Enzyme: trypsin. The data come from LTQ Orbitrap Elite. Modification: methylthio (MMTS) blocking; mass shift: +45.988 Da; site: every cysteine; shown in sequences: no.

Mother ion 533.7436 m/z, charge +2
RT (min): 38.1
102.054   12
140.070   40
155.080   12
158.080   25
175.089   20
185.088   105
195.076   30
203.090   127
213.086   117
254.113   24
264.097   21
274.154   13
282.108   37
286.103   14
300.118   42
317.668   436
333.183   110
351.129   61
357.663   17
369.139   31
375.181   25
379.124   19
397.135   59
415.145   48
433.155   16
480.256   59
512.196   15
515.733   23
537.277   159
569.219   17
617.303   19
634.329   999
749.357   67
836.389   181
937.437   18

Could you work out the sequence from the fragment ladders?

The precursor appears at m/z 533.7436 with charge 2+; its neutral mass is 1065.473 Da.

We read the y series from the C-terminus, starting from water plus a proton (19.018):
y? 480.256: +461.238 = an unresolved gap
y? 537.277: +57.021 = G
y? 634.329: +97.052 = P
y? 749.357: +115.028 = D
y? 836.389: +87.032 = S
y? 937.437: +101.048 = T
Interval from the last y ion to the full peptide (MH+): 129.04 = E

From these steps alone: ETSDPG[461.238].

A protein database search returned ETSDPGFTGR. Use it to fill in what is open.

Gap 461.238 -> FTGR (461.239)
Calculated mass 1065.473 Da; observed 1065.473 Da.

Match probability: 99%
Fragment matches:
102.05  a1
155.08  int. PG
213.09  b2-H2O
300.12  b3-H2O
317.67  y6^2
375.18  y7^2
415.15  b4-H2O
433.16  b4
480.26  y4
512.20  b5-H2O
537.28  y5
569.22  b6-H2O
617.30  y6-NH3
634.33  y6
749.36  y7
836.39  y8
937.44  y9